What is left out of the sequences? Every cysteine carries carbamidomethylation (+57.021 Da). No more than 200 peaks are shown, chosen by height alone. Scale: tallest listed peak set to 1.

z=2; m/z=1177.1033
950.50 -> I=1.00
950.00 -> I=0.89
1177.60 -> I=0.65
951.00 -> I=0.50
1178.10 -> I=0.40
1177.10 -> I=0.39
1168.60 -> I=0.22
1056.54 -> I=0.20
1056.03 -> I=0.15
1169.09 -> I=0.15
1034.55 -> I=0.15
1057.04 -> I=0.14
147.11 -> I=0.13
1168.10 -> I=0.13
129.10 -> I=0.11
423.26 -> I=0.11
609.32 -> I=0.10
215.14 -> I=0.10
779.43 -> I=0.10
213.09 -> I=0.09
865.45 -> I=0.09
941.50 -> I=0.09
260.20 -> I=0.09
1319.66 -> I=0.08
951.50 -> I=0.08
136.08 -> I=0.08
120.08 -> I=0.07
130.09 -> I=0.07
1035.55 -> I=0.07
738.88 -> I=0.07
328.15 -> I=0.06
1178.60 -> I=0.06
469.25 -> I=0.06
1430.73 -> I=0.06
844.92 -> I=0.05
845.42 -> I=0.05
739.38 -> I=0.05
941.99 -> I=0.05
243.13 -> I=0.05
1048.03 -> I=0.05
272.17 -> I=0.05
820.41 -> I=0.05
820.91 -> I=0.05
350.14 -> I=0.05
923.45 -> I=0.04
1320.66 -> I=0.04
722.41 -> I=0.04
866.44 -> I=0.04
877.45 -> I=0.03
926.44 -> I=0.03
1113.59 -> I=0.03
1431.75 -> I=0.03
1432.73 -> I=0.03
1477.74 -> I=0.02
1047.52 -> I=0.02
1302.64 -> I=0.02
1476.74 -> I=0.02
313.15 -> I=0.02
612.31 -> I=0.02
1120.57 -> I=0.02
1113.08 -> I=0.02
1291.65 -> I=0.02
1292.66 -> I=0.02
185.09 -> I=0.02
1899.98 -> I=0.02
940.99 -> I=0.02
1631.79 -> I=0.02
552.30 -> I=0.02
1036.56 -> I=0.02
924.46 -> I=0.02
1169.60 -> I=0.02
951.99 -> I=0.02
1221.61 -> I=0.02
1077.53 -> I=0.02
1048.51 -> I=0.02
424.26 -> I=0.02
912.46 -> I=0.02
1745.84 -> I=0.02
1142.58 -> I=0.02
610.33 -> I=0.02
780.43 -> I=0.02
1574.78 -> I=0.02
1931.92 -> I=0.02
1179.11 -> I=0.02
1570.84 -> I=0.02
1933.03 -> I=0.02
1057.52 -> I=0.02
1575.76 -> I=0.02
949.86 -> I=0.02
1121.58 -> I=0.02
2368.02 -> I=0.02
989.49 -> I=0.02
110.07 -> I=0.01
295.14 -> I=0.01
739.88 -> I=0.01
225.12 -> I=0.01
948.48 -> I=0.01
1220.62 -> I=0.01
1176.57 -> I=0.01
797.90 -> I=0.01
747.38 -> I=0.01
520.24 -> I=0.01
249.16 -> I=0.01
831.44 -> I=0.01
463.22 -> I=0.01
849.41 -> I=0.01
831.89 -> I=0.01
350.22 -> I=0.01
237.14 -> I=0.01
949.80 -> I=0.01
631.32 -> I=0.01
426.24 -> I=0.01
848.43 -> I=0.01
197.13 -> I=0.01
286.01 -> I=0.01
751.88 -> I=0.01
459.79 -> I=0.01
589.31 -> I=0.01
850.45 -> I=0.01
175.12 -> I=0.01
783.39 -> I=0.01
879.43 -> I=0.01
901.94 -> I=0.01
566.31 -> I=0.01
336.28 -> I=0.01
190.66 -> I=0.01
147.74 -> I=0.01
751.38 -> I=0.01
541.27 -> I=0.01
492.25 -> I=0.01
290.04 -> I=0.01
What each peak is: 147.11: y1, 260.20: y2, 423.26: y3, 552.30: y4, 609.32: y5, 722.41: y6, 779.43: y7, 850.45: y8, 1034.55: y10, 1220.62: y12, 1430.73: y14, 950.00: y18++, 1056.03: y20++, 243.13: b2, 923.45: b8, 1319.66: b12, 1574.78: b15, 1631.79: b16, 1047.52: b20++, 129.10: y1-H2O, 130.09: y1-NH3, 940.99: y18-H2O++, 941.50: y18-NH3++, 225.12: b2-H2O, 1302.64: b12-NH3, 215.14: a2, 1291.65: a12, 1168.10: parent-H2O++, 1168.60: parent-NH3++, 1177.10: parent++, 185.09: internal-PS, 213.09: internal-PD, 295.14: internal-PSQ-H2O, 313.15: internal-PSQ, 350.14: internal-GEY, 424.26: internal-RPLG, 463.22: internal-LGEY, 469.25: internal-PSQR, 136.08: imm. Y, 610.33: y5 iso1, 780.43: y7 iso1, 950.50: y18++ iso1, 951.00: y18++ iso2, 951.50: y18++ iso3, 1035.55: y10 iso1, 1036.56: y10 iso2, 1048.03: b20++ iso1, 1056.54: y20++ iso1, 1057.04: y20++ iso2, 1169.09: parent-NH3++ iso1, 1169.60: parent-NH3++ iso2, 1177.60: parent++ iso1, 1178.10: parent++ iso2, 1178.60: parent++ iso3, 1292.66: a12 iso1, 1320.66: b12 iso1
Rank 1: ELPDPSQRPLGEPSAGLGEYLK
Match confidence: 99%
Chemical formula: C104H165N27O35
Error: -1.7 ppm
Explained intensity: 81%
Source protein: Chromobox protein homolog 8 (CBX8, Q9HC52)
Residues: 206-227
Organism: Homo sapiens
Order not shown by the fragments: E1-L2, P3-D4, P5-R8, P9-L10, G11-E12, P13-S14

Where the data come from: Species: Homo sapiens. The sample: run type: fraction series; strain: MHCC97H; material: cells; health: hepatocellular carcinoma; method: Q Exactive, data-dependent LC-MS/MS. Fragmentation used: HCD.